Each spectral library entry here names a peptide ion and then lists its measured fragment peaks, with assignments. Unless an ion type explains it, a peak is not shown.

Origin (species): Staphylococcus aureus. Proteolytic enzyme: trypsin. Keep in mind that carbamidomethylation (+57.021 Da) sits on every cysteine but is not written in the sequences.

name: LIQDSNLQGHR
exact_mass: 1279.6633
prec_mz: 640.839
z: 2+
mz_values: [199.18, 1054.50, 926.44, 519.24, 811.42, 518.75, 369.20, 101.07, 227.18, 527.75, 497.26, 175.12, 1037.48, 724.39, 584.30, 610.34, 244.09, 312.18, 1036.50, 909.42, 355.23, 242.15, 480.23, 406.21, 470.26, 632.33, 357.18]
intensity_values: [10000, 8008, 5874, 4592, 4062, 3516, 2974, 2595, 2429, 2273, 2185, 2076, 1993, 1450, 1238, 1159, 1050, 788, 665, 658, 654, 532, 436, 337, 323, 302, 294]
ann: ["a2", "y9", "y8", "y9-NH3 2+", "y7", "y9-H2O 2+", "y3", "imm Q", "b2", "y9 2+", "y4", "y1", "y9-NH3", "y6", "y10 2+", "y5", "int QD", "y2", "y9-H2O", "y8-NH3", "b3", "int IQ", "y4-NH3", "y7 2+", "b4", "precursor-NH3 2+", "int IQD"]
Confidence: confident

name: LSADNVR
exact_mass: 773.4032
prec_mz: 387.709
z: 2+
mz_values: [86.10, 173.13, 574.29, 661.33, 201.12, 175.12, 274.19, 503.26, 183.11, 72.08, 131.08, 643.32, 159.08, 60.05]
intensity_values: [10000, 2067, 2006, 1715, 1088, 919, 691, 534, 381, 358, 187, 175, 169, 129]
ann: ["imm L/I", "a2", "y5", "y6", "b2", "y1", "y2", "y4", "b2-H2O", "imm V", "int SA-CO", "y6-H2O", "int SA", "imm S"]
Confidence: confident